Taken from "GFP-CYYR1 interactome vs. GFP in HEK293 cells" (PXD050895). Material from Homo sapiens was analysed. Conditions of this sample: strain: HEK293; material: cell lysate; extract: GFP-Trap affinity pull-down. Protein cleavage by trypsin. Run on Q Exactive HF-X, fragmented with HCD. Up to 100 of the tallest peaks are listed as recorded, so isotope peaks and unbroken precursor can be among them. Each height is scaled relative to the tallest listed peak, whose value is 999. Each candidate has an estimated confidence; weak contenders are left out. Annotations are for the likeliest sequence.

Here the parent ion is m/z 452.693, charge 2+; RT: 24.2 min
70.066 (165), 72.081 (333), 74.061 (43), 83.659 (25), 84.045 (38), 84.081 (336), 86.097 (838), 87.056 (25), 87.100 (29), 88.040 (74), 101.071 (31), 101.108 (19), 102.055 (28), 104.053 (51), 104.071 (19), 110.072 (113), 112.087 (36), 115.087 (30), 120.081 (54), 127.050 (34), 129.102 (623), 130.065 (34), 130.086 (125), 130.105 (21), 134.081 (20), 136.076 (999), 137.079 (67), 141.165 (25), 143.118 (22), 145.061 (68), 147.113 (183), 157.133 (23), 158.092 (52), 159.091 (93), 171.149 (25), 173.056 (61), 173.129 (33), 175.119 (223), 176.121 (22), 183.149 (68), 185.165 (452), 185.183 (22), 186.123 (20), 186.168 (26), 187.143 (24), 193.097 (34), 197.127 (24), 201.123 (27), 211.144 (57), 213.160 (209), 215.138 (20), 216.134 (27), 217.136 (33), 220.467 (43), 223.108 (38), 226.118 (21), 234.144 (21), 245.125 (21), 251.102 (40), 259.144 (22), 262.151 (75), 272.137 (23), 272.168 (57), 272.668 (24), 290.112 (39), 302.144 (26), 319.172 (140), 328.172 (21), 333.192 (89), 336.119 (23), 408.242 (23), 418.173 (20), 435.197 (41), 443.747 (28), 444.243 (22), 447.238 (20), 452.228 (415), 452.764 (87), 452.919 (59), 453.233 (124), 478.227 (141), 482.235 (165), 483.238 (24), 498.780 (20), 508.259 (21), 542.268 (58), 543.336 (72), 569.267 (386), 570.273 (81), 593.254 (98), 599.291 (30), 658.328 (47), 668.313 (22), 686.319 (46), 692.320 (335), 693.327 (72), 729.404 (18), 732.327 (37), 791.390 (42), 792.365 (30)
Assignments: 175.119 -> y1 +R | 262.151 -> y2 +S | 319.172 -> y3 +G | 482.235 -> y4 +Y | 569.267 -> y5 +S | 732.327 -> y6 +Y | 173.056 -> b2 +DG | 336.119 -> b3 +Y | 158.092 -> y1-17 | 245.125 -> y2-17 | 302.144 -> y3-17 | 88.040 -> a1 | 145.061 -> a2 | 112.087 -> Imm-R-17 | 136.076 -> Imm-Y | 137.079 -> Imm-Y iso1 | 176.121 -> y1 iso1 | 483.238 -> y4 iso1 | 570.273 -> y5 iso1
Peptide: DGYSYGSR 0.99
PTMs: none
Chemical formula: C38H53N11O15
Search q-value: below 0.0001
Taxon: Homo sapiens